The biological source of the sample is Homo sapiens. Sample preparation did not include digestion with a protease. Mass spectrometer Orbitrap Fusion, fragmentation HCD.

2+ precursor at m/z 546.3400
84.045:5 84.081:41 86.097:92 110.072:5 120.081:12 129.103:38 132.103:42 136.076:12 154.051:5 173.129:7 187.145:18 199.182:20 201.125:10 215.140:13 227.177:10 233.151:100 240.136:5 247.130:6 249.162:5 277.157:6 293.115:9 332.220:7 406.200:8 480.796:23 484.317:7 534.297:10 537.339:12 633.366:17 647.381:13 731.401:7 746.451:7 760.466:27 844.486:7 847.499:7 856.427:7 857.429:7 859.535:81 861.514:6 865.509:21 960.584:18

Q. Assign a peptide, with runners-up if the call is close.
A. LLKEYLVTL
Chance of being right: 99%

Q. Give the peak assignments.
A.
132.103: y1
233.151: y2
332.220: y3
865.509: y7
227.177: b2
484.317: b4
647.381: b5
760.466: b6
859.535: b7
960.584: b8
480.796: b8++
215.140: y2-H2O
847.499: y7-H2O
199.182: a2
537.339: parent-H2O++
173.129: internal-VT-CO
201.125: internal-VT
249.162: internal-YL-CO
277.157: internal-YL
293.115: internal-EY
406.200: internal-EYL
534.297: internal-LKEY
84.045: Imm-E-H2O
84.081: Imm-K-NH3
86.097: Imm-L/I
136.076: Imm-Y

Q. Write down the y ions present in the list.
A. y1, y2, y3 and y7.

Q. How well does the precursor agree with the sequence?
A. Compared with the calculated m/z (546.3392), the error amounts to +1.5 ppm.

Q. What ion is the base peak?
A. The peak at m/z 233.151 comes from y2, that is, the last 2 residues (TL), charge 1+.

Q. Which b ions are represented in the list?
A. b2, b4, b5, b6, b7 and b8.